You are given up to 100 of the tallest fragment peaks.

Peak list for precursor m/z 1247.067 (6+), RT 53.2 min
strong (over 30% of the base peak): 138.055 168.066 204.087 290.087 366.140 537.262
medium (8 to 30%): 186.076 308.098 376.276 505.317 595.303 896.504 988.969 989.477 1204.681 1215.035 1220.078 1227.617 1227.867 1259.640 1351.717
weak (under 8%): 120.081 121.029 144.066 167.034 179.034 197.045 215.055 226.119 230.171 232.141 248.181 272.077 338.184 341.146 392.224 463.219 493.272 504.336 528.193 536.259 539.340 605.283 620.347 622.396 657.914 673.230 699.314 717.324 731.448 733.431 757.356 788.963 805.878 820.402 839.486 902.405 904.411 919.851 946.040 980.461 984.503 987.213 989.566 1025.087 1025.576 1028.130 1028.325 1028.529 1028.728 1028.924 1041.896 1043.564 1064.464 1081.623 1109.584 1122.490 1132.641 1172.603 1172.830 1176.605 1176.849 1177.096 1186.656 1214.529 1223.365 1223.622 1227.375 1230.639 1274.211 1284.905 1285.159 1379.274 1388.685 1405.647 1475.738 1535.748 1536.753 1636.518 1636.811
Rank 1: [TMT6plex]-EMDIVFHEHQDNGTQDDSLTLASVNTDFAFSLYK[TMT6plex]K[TMT6plex] carrying about 2774 Da of N-glycan of unsettled composition - 90%
Ion assignments:
- 138.055: oxonium HexNAc fragment
- 204.087: oxonium HexNAc
- 168.066: oxonium HexNAc-2H2O
- 366.140: oxonium HexHexNAc
- 186.076: oxonium HexNAc-H2O
- 896.504: y11^2+
- 376.276: y1
- 1227.617: Y1^4+ isotope
- 1227.867: Y1^4+ 2nd isotope
- 989.566: y13^2+
- 230.171: cleaved tag
- 731.448: y8^2+
- 144.066: oxonium HexNAc fragment
- 839.486: y10^2+
- 788.963: y9^2+
- 622.396: y6^2+
- 946.040: y12^2+
- 1177.096: Y0^4+ 2nd isotope
- 1176.849: Y0^4+ isotope
- 528.193: oxonium Hex2HexNAc
- 1227.375: Y1^4+
- 605.283: b3
- 657.914: y7^2+
- 805.878: b11^2+
- 1081.623: y15^2+
- 1176.605: Y0^4+
- 120.081: F immonium

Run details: Sample origin: Mus musculus. Sample details: strain: NOD; fraction: HiRIEF fraction 02. Proteins were digested with trypsin. Measured on Q Exactive HF (HCD).